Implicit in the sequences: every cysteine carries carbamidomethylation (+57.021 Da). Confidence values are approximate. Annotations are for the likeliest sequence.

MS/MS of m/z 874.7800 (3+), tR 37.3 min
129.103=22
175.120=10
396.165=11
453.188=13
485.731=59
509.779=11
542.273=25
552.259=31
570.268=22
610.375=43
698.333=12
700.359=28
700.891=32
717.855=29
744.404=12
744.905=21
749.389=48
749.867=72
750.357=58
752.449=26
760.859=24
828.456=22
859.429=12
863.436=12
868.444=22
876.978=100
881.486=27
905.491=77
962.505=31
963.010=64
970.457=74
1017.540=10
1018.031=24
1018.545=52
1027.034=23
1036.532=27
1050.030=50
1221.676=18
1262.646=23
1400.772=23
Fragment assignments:
ion	m/z
y1	175.12
y6	610.38
y8	752.45
y9	881.49
y10	1018.55
y10++	509.78
y14	1400.77
y14++	700.89
y15++	744.40
y17++	828.46
y18++	876.98
y19++	905.49
y20++	963.01
y21++	1027.03
b9	570.27
b10	698.33
y21-H2O++	1018.03
b7-H2O	396.17
b8-H2O	453.19
b9-H2O	552.26
a9	542.27
y15++ isotope	744.91
Ranked matches:
  AGGGGGGGVQN(deam)GPPASPTLAHEAAPLPAGR: 0.60
  AGGGGGGGVQNGPPASPTLAHEAAPLPAGR selected as M+1: 0.30
From protein: MAP/microtubule affinity-regulating kinase 4 (MARK4, Q96L34); Neutral mass: 2621.318 Da

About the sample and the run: Sample organism: Homo sapiens. Digestion was done with trypsin. Fragmentation = HCD.